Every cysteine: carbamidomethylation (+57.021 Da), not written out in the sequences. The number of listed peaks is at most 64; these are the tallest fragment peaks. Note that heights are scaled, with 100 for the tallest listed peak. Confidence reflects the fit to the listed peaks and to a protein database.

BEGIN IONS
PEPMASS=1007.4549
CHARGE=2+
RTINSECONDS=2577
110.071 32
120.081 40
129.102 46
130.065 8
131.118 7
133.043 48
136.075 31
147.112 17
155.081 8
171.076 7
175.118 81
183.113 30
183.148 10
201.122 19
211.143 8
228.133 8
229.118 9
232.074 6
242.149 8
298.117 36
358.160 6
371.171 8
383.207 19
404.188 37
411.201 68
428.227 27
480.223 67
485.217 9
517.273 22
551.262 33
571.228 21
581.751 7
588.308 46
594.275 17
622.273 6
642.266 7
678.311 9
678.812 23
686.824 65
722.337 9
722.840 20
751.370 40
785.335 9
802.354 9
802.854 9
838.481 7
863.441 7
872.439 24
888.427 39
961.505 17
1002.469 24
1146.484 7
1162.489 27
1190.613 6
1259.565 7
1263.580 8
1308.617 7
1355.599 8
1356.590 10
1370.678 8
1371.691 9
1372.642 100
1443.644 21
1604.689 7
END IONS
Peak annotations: {"y1 +R": 175.118, "y3 +ND": 404.188, "y4 +I": 517.273, "y5 +A": 588.308, "y6 +Y": 751.370, "y7 +H": 888.427, "y8 +N": 1002.469, "y9 +C": 1162.489, "y9++": 581.751, "y11 +PL": 1372.642, "y11++": 686.824, "y12++ +A": 722.337, "y13++ +C": 802.354, "b2 +[-17.0265]-QW": 298.117, "b3 +L": 411.201, "b4 +C": 571.228, "b5 +A": 642.266, "y11-NH3": 1355.599, "y11-NH3++": 678.311, "a3": 383.207, "PL-CO internal": 183.148, "PL internal": 211.143, "IN internal": 228.133, "CA internal": 232.074, "PLC internal": 371.171, "PLCN internal": 485.217, "PLCNH internal": 622.273, "PLCNHY internal": 785.335, "imm. H": 110.071, "imm. C(cam)": 133.043, "imm. Y": 136.075, "y13++ iso1": 802.854}
Best candidate: [-17.0265]-QWLCAPLCNHYAINDR
Posterior probability: 99%
Modified residues: cyclisation to pyroglutamate on the N-terminus | Precursor error: -1.6 ppm | Share of listed intensity explained: 61% | Bonds covered: 12 of 15 | Protein match: DNA mismatch repair protein Msh6 (MSH6, P52701) | Organism: Homo sapiens | Residues whose order the peaks leave open: Q1-W2, P6-L7, N14-D15

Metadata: Source organism: Homo sapiens. Recorded for this sample: run type: fraction series; strain: HCCLM3; material: cells; health: hepatocellular carcinoma; method: Q Exactive, data-dependent LC-MS/MS. Fragmentation: HCD.